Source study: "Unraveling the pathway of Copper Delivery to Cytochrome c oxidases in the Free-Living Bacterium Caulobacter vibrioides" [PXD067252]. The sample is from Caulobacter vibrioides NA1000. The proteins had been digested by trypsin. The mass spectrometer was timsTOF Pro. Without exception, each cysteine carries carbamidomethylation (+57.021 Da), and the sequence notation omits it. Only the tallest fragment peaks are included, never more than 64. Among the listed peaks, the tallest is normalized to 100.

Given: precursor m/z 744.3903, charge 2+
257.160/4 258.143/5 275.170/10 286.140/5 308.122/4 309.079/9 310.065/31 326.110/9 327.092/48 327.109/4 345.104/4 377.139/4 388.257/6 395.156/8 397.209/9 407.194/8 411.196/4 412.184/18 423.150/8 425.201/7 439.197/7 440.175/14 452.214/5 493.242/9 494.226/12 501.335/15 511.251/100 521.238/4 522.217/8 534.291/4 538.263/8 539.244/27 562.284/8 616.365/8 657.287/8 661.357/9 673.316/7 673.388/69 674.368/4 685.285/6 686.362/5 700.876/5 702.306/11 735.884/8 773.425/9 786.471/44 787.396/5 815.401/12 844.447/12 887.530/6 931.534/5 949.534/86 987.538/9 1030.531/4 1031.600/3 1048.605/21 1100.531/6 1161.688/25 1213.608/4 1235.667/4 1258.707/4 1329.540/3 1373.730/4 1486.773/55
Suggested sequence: NDN[Ammonia-loss]IVYIGDLIQK
Match confidence: 0.45
Alternative assignments: N[Ammonia-loss]DNIVYIGDLIQK, 0.25
Too few site-determining ions to place the modification firmly.
Fragment ions, assuming the first:
257.160/4 [y2-H2O] 258.143/5 [y2-NH3] 275.170/10 [y2] 286.140/5 [int IGD] 308.122/4 [n/a] 309.079/9 [b3-H2O] 310.065/31 [b3-NH3] 326.110/9 [n/a] 327.092/48 [b3] 327.109/4 [n/a] 345.104/4 [n/a] 377.139/4 [n/a] 388.257/6 [y3] 395.156/8 [n/a] 397.209/9 [n/a] 407.194/8 [n/a] 411.196/4 [n/a] 412.184/18 [a4] 423.150/8 [b4-NH3] 425.201/7 [int DN[Ammonia-loss]IV] 439.197/7 [n/a] 440.175/14 [b4] 452.214/5 [n/a] 493.242/9 [n/a] 494.226/12 [n/a] 501.335/15 [y4] 511.251/100 [a5] 521.238/4 [b5-H2O] 522.217/8 [b5-NH3] 534.291/4 [n/a] 538.263/8 [n/a] 539.244/27 [b5] 562.284/8 [n/a] 616.365/8 [y5] 657.287/8 [n/a] 661.357/9 [n/a] 673.316/7 [n/a] 673.388/69 [y6] 674.368/4 [n/a] 685.285/6 [b6-NH3] 686.362/5 [n/a] 700.876/5 [n/a] 702.306/11 [b6] 735.884/8 [precursor-NH3(2+)] 773.425/9 [n/a] 786.471/44 [y7] 787.396/5 [a7] 815.401/12 [b7] 844.447/12 [n/a] 887.530/6 [n/a] 931.534/5 [y8-H2O] 949.534/86 [y8] 987.538/9 [n/a] 1030.531/4 [n/a] 1031.600/3 [n/a] 1048.605/21 [y9] 1100.531/6 [b10] 1161.688/25 [y10] 1213.608/4 [b11] 1235.667/4 [n/a] 1258.707/4 [y11] 1329.540/3 [n/a] 1373.730/4 [y12] 1486.773/55 [n/a]